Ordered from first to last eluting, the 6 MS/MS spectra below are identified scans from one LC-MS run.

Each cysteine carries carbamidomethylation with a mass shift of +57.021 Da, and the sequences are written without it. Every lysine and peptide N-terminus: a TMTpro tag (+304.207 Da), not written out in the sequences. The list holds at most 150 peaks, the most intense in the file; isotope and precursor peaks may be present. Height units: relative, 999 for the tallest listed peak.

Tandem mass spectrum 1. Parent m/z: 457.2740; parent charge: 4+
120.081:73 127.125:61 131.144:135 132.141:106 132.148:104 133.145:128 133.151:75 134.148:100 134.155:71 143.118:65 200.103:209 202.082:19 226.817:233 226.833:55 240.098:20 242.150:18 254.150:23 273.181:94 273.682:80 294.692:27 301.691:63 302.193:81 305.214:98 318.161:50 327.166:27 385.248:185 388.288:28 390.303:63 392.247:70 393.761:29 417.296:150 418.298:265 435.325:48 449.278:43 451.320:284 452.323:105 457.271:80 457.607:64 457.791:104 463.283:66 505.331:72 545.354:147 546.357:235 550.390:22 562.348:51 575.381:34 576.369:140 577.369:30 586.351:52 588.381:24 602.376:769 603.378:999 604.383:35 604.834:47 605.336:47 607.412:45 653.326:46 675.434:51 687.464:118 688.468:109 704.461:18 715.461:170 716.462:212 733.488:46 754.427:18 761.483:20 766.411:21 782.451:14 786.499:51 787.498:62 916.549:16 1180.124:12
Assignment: SIAVASTMGPGVK
Confidence: fairly confident
Chemical formula: C68[13C]14H142N16[15N]4O23S | Backbone bonds with an ion: 9 of 12 | Source protein: Large ribosomal subunit protein uL1 (rplA, Q6MJ04) | Neutral mass: 1825.067 Da
Fragment ions:
127.13 tag reporter
131.14 tag reporter
132.14 tag reporter
132.15 tag reporter
133.15 tag reporter
133.15 tag reporter
134.15 tag reporter
134.16 tag reporter
305.21 cleaved tag
392.25 b1+
451.32 y1+
452.32 y1+ iso1
457.27 p++++
505.33 b2+
550.39 y2+
576.37 b3+
577.37 b3+ iso1
607.41 y3+
675.43 b4+
704.46 y4+
761.48 y5+
916.55 b7-H2O+

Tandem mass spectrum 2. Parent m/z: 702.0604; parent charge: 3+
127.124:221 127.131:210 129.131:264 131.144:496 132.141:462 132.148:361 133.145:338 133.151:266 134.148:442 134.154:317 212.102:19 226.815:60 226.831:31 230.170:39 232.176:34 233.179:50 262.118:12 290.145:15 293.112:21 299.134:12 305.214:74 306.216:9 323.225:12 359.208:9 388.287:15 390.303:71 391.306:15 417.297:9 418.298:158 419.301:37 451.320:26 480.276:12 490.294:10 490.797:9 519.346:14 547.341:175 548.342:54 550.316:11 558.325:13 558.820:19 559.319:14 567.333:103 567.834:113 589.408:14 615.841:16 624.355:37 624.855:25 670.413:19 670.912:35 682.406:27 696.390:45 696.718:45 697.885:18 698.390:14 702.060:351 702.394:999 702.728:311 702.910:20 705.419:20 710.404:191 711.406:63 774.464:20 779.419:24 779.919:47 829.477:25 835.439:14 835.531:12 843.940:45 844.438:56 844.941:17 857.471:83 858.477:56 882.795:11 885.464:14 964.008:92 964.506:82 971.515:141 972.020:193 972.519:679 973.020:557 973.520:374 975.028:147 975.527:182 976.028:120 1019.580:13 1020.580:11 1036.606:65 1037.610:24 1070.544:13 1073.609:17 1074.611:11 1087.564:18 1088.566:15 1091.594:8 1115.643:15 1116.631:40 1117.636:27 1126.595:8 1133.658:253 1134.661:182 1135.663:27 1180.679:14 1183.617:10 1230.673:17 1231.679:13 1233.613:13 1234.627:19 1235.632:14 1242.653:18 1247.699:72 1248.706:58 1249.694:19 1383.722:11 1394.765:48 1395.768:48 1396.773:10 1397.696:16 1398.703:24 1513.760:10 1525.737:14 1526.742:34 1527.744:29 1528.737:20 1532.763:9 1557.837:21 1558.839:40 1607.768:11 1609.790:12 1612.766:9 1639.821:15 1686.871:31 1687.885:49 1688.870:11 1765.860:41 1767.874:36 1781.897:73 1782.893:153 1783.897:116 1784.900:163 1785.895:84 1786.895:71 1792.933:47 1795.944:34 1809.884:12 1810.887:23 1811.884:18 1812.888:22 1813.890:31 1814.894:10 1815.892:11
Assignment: IEYFNPGGSIKDR
Confidence: confident
Chemical formula: C83[13C]14H152N20[15N]4O27 | Backbone bonds with an ion: 9 of 12 | Source protein: Cystathionine beta-synthase (Bd3796, Q6MGX3) | Neutral mass: 2103.159 Da
Fragment ions:
127.12 tag reporter
127.13 tag reporter
129.13 tag reporter
131.14 tag reporter
132.14 tag reporter
132.15 tag reporter
133.15 tag reporter
133.15 tag reporter
134.15 tag reporter
134.15 tag reporter
212.10 internal-PGG
290.15 y2+
299.13 internal-PGGS
305.21 cleaved tag
306.22 cleaved tag iso1
390.30 a1+
391.31 a1+ iso1
418.30 b1+
419.30 b1+ iso1
490.29 y6++
490.80 y6++ iso1
519.35 a2+
547.34 b2+
548.34 b2+ iso1
558.33 y8-H2O++
558.82 y8-NH3++
559.32 y8-NH3++ iso1
567.33 y8++
567.83 y8++ iso1
615.84 y9-NH3++
624.36 y9++
624.86 y9++ iso1
682.41 a3+
696.39 p-NH3+++
697.89 y10++
698.39 y10++ iso1
702.06 p+++
705.42 y3-NH3+
710.40 b3+
711.41 b3+ iso1
779.42 y11++
829.48 a4+
835.53 y4+
843.94 y12++
844.44 y12++ iso1
844.94 y12++ iso2
857.47 b4+
858.48 b4+ iso1
971.52 b5+
1019.58 y7-NH3+
1020.58 y7-NH3+ iso1
1036.61 y7+
1037.61 y7+ iso1
1115.64 y8-H2O+
1116.63 y8-NH3+
1117.64 y8-NH3+ iso1
1133.66 y8+
1134.66 y8+ iso1
1135.66 y8+ iso2
1230.67 y9-NH3+
1231.68 y9-NH3+ iso1
1247.70 y9+
1248.71 y9+ iso1
1394.77 y10+
1395.77 y10+ iso1
1396.77 y10+ iso2
1557.84 y11+
1686.87 y12+
1687.89 y12+ iso1

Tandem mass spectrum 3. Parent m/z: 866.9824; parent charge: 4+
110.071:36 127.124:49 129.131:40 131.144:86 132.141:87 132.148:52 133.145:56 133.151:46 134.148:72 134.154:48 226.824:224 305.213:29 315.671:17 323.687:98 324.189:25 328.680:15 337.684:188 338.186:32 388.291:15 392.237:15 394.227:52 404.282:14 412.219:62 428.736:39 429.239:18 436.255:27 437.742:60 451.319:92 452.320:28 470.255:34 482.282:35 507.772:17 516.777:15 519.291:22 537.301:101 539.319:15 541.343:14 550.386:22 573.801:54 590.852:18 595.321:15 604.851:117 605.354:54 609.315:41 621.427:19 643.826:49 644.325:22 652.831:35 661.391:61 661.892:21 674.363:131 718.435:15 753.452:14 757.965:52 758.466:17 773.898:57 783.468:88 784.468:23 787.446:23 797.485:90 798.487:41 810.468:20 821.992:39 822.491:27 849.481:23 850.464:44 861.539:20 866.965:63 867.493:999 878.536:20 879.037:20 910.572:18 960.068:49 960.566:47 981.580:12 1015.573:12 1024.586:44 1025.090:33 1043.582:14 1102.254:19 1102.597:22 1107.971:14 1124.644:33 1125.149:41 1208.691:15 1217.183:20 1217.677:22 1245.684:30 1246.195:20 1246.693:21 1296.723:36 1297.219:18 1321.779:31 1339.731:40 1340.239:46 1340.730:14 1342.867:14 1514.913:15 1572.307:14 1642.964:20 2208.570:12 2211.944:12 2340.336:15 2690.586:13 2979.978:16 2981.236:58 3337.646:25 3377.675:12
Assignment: MTHISTGGGASLEYLQGDKLPGLEILR
Confidence: confident
Chemical formula: C141[13C]14H256N36[15N]4O46S | Backbone bonds with an ion: 18 of 26 | Source protein: Phosphoglycerate kinase (pgk, P62410) | Neutral mass: 3463.900 Da
Fragment ions:
110.07 H immonium
127.12 tag reporter
129.13 tag reporter
131.14 tag reporter
132.14 tag reporter
132.15 tag reporter
133.15 tag reporter
133.15 tag reporter
134.15 tag reporter
134.15 tag reporter
305.21 cleaved tag
328.68 b3-H2O++
337.68 b3++
338.19 b3++ iso1
394.23 b4++
428.74 b5-H2O++
429.24 b5-H2O++ iso1
436.26 b1+
437.74 b5++
507.77 b7-H2O++
516.78 b7++
519.29 b2-H2O+
537.30 b2+
573.80 b9++
605.35 internal-GDK
609.32 b10++
643.83 b11-H2O++
644.33 b11-H2O++ iso1
652.83 b11++
674.36 b3+
757.97 y11++
758.47 y11++ iso1
773.90 b13++
787.45 b4+
797.49 y7+
798.49 y7+ iso1
821.99 y12++
822.49 y12++ iso1
878.54 y13++
879.04 y13++ iso1
910.57 y8+
960.07 y14++
960.57 y14++ iso1
1015.57 y15-H2O++
1024.59 y15++
1025.09 y15++ iso1
1124.64 y17++
1125.15 y17++ iso1
1217.18 y20++
1217.68 y20++ iso1
1245.68 y21++
1246.20 y21++ iso1
1246.69 y21++ iso2
1339.73 y23++
1340.24 y23++ iso1
1340.73 y23++ iso2
1342.87 y9+
1514.91 y11+
1642.96 y12+

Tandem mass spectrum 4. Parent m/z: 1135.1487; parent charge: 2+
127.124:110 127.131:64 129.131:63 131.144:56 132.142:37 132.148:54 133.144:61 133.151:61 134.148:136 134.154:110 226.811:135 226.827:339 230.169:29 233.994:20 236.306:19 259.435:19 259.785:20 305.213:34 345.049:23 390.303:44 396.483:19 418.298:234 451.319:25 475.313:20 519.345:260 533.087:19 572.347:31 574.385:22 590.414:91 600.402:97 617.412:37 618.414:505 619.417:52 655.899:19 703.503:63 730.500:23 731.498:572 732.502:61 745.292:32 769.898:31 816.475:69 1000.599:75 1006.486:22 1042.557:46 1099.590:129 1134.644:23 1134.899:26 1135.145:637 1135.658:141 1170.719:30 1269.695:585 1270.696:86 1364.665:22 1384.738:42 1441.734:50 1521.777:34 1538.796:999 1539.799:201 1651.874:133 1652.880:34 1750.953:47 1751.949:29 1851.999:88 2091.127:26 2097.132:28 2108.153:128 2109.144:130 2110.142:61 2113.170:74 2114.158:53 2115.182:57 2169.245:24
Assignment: LTVIPGDGIGPEIMAQVVR
Confidence: confident
Chemical formula: C95[13C]7H174N24[15N]2O29S | Backbone bonds with an ion: 9 of 18 | Source protein: 3-isopropylmalate dehydrogenase (leuB, Q6MNJ0) | Neutral mass: 2268.283 Da
Fragment ions:
127.12 tag reporter
127.13 tag reporter
129.13 tag reporter
131.14 tag reporter
132.14 tag reporter
132.15 tag reporter
133.14 tag reporter
133.15 tag reporter
134.15 tag reporter
134.15 tag reporter
305.21 cleaved tag
390.30 a1+
418.30 b1+
519.35 b2+
572.35 y5+
590.41 a3+
600.40 b3-H2O+
618.41 b3+
619.42 b3+ iso1
703.50 a4+
731.50 b4+
732.50 b4+ iso1
769.90 y15++
816.48 y7+
1000.60 b7+
1099.59 y10+
1135.15 p++
1269.70 y12+
1270.70 y12+ iso1
1441.73 y14+
1521.78 y15-NH3+
1538.80 y15+
1539.80 y15+ iso1
1651.87 y16+
1652.88 y16+ iso1
1750.95 y17+
1751.95 y17+ iso1
1852.00 y18+

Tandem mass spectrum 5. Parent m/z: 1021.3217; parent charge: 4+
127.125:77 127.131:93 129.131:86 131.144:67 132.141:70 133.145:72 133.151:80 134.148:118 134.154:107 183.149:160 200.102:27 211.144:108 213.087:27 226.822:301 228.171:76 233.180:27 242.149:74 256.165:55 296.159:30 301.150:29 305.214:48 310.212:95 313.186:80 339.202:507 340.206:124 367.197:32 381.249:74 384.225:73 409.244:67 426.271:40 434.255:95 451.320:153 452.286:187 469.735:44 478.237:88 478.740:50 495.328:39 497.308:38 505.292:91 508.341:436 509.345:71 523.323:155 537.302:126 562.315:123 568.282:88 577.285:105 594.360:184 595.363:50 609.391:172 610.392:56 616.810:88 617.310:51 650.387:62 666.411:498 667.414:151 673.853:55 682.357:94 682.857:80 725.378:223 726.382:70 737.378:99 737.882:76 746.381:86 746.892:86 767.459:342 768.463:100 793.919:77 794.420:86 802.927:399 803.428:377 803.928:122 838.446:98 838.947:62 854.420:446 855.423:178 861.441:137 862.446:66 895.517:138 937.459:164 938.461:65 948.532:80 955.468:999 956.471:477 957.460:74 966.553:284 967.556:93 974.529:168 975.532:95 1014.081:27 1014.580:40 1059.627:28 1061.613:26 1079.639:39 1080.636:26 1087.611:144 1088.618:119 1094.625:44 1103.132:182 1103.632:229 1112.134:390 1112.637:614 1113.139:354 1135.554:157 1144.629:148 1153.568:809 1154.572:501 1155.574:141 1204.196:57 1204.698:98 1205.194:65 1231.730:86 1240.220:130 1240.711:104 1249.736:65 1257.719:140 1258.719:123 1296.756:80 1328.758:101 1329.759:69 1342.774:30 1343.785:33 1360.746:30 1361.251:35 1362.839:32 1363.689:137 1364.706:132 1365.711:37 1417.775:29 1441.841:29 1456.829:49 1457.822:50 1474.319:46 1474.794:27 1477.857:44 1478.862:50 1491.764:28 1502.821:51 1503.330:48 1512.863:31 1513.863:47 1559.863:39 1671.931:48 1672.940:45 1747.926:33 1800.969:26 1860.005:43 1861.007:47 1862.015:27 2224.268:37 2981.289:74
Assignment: EAGYETPTPIQLAAIPVILEGHDLLGIAQTGTGK
Confidence: confident
Chemical formula: C172[13C]14H303N41[15N]4O56 | Backbone bonds with an ion: 23 of 33 | Source protein: DEAD-box ATP-dependent RNA helicase RhpA (rhlE, Q6MR64) | Neutral mass: 4081.258 Da
Fragment ions:
127.13 tag reporter
127.13 tag reporter
129.13 tag reporter
131.14 tag reporter
132.14 tag reporter
133.15 tag reporter
133.15 tag reporter
134.15 tag reporter
134.15 tag reporter
183.15 internal-PI-CO
200.10 internal-AQ
211.14 internal-PI
242.15 internal-IQ
256.17 internal-LAA
296.16 internal-PTP
301.15 internal-AQT
305.21 cleaved tag
310.21 internal-IPV
313.19 internal-QLA
339.20 internal-PIQ
340.21 internal-PIQ iso1
381.25 internal-AIPV
384.23 internal-QLAA
409.24 internal-PTPI
426.27 internal-IQLA
434.26 b1+
451.32 y1+
452.29 internal-PIQL
505.29 b2+
508.34 y2+
509.35 y2+ iso1
523.32 internal-PIQLA
537.30 internal-PTPIQ
562.32 b3+
594.36 internal-PIQLAA
595.36 internal-PIQLAA iso1
609.39 y3+
610.39 y3+ iso1
650.39 internal-PTPIQL
666.41 y4+
667.41 y4+ iso1
725.38 b4+
726.38 b4+ iso1
767.46 y5+
768.46 y5+ iso1
854.42 b5+
855.42 b5+ iso1
895.52 y6+
937.46 b6-H2O+
938.46 b6-H2O+ iso1
955.47 b6+
956.47 b6+ iso1
966.55 y7+
967.56 y7+ iso1
1014.08 y17++
1014.58 y17++ iso1
1079.64 y8+
1080.64 y8+ iso1
1103.13 y19-H2O++
1103.63 y19-H2O++ iso1
1112.13 y19++
1112.64 y19++ iso1
1113.14 y19++ iso2
1135.55 b8-H2O+
1153.57 b8+
1154.57 b8+ iso1
1155.57 b8+ iso2
1204.20 y21++
1204.70 y21++ iso1
1205.19 y21++ iso2
1231.73 y10-H2O+
1249.74 y10+
1456.83 y26-NH3++
1477.86 y12+
1478.86 y12+ iso1
1491.76 b11+
1671.93 y14+
1672.94 y14+ iso1
1800.97 y15+
1860.01 b15+
1861.01 b15+ iso1
1862.02 b15+ iso2

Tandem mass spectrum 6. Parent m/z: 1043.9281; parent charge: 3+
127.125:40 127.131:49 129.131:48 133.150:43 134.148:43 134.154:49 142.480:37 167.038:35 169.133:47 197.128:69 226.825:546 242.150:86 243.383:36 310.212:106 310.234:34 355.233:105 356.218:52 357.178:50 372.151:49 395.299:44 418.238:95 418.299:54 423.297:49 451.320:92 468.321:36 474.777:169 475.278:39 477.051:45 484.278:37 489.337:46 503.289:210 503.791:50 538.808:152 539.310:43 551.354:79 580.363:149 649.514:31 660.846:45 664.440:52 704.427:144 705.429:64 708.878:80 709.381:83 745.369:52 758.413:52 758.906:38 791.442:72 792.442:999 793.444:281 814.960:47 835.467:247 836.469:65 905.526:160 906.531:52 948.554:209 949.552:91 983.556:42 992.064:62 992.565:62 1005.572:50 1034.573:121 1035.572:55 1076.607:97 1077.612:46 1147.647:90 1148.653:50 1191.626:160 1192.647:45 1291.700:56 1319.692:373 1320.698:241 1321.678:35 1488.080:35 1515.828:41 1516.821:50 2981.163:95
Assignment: IASGAMLGADQPVILQLLEIPDEK
Confidence: confident
Chemical formula: C128[13C]14H239N29[15N]4O42S | Backbone bonds with an ion: 16 of 23 | Source protein: Malate dehydrogenase (mdh, P61973) | Neutral mass: 3128.762 Da
Fragment ions:
127.13 tag reporter
127.13 tag reporter
129.13 tag reporter
133.15 tag reporter
134.15 tag reporter
134.15 tag reporter
169.13 internal-PV-CO
197.13 internal-PV
242.15 internal-LQ
310.21 internal-PVI
355.23 internal-ILQ
356.22 internal-LLE
357.18 internal-LGAD
372.15 internal-GADQ
418.30 b1+
423.30 internal-PVIL
451.32 y1+
468.32 internal-ILQL
484.28 internal-QLLE
489.34 b2+
551.35 internal-PVILQ
580.36 y2+
664.44 internal-PVILQL
704.43 b5+
705.43 b5+ iso1
792.44 y4+
793.44 y4+ iso1
835.47 b6+
836.47 b6+ iso1
905.53 y5+
906.53 y5+ iso1
948.55 b7+
949.55 b7+ iso1
1005.57 b8+
1034.57 y6+
1035.57 y6+ iso1
1076.61 b9+
1077.61 b9+ iso1
1147.65 y7+
1148.65 y7+ iso1
1191.63 b10+
1291.70 a11+
1319.69 b11+
1320.70 b11+ iso1
1515.83 b13+
1516.82 b13+ iso1

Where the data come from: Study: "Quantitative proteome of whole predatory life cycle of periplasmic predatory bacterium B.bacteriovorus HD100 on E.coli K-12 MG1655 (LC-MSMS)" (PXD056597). The sample was taken from Bdellovibrio bacteriovorus HD100. Conditions of this sample: strain: HD100 and K-12 MG1655; material: cell pellet; genotype: wild type; medium: Ca/HEPES buffer. Cleaved with trypsin. Measurements were performed with Orbitrap Fusion Lumos as the instrument.